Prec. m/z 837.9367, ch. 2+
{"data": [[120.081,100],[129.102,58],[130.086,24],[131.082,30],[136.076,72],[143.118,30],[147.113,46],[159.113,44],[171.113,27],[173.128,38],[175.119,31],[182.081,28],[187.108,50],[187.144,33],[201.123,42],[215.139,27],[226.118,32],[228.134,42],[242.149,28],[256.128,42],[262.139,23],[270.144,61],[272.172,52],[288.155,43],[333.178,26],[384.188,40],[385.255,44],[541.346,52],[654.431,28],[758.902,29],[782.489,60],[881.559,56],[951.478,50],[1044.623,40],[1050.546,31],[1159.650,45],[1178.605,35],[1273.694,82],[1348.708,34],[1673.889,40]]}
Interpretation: [+57.0215]-TPAGLQVLNDYLADK (probable)
Theoretical neutral mass: 1673.8625 Da
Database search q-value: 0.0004
Measured neutral mass: 1673.859 Da
Annotation:
* 129.10 = y1-H2O
* 130.09 = y1-NH3
* 131.08 = a1
* 136.08 = Y immonium
* 147.11 = y1
* 226.12 = int PAG
* 228.13 = a2
* 242.15 = int AGL
* 256.13 = b2
* 262.14 = y2
* 333.18 = y3
* 384.19 = b4
* 758.90 = y14²⁺
* 951.48 = y8
* 1050.55 = y9
* 1178.61 = y10
* 1348.71 = y12

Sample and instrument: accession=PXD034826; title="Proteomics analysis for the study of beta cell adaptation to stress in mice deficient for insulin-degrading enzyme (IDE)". Sample origin: Mus musculus. Proteins were digested with trypsin. The peptides were measured on timsTOF. Note that fragments of known charge are reported as if singly charged.